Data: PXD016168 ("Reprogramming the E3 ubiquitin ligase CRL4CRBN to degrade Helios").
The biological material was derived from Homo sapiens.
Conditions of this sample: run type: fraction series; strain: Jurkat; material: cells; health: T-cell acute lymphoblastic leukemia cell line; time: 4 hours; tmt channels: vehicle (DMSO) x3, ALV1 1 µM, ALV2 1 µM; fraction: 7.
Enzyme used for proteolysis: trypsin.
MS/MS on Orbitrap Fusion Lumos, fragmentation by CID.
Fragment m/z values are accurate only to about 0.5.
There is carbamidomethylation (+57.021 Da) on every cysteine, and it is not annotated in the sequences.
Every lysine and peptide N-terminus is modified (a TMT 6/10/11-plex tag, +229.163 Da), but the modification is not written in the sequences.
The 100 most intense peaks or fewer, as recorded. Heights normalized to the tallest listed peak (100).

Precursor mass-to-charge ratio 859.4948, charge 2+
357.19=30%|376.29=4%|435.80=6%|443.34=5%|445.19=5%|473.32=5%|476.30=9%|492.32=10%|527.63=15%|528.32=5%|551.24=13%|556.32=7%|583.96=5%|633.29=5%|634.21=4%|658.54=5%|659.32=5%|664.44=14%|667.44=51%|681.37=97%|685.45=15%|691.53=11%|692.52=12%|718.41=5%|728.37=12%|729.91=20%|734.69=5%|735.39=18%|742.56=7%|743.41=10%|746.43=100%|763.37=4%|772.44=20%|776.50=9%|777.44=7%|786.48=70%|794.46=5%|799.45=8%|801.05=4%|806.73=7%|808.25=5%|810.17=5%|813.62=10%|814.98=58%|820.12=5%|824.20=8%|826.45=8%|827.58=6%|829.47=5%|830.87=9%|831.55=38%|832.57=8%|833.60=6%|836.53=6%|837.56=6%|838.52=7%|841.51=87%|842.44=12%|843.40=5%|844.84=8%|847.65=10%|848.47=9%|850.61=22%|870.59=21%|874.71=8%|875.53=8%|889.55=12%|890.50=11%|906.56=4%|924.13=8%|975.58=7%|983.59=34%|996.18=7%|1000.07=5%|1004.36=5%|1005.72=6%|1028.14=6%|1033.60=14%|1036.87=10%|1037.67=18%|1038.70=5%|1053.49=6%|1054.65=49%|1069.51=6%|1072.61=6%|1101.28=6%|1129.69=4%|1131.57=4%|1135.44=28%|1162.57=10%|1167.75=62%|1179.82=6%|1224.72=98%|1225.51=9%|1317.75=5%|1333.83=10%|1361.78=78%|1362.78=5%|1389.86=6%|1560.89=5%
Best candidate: VNIEGGAIALGHPLGA
Estimated probability: 0.99
Chemical formula: C74[13C]4H129N20[15N]O22 | Matched intensity: 55% | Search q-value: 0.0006 | Neutral mass: 1716.975 Da | Order not shown by the fragments: none
Interpreted peaks: 357.19 -> y4 | 551.24 -> y6 | 664.44 -> y7 | 735.39 -> y8 | 848.47 -> y9 | 1033.60 -> y12 | 1162.57 -> y13 | 1389.86 -> y15 | 443.34 -> b2 | 556.32 -> b3 | 685.45 -> b4 | 742.56 -> b5 | 799.45 -> b6 | 870.59 -> b7 | 983.59 -> b8 | 1054.65 -> b9 | 1167.75 -> b10 | 1224.72 -> b11 | 1361.78 -> b12 | 681.37 -> b12++ | 729.91 -> b13++ | 786.48 -> b14++ | 814.98 -> b15++ | 476.30 -> y5-H2O | 667.44 -> b4-H2O | 1037.67 -> b9-NH3 | 528.32 -> a3 | 1333.83 -> a12 | 850.61 -> prec-H2O++ | 1038.70 -> b9-NH3 13C | 1362.78 -> b12 13C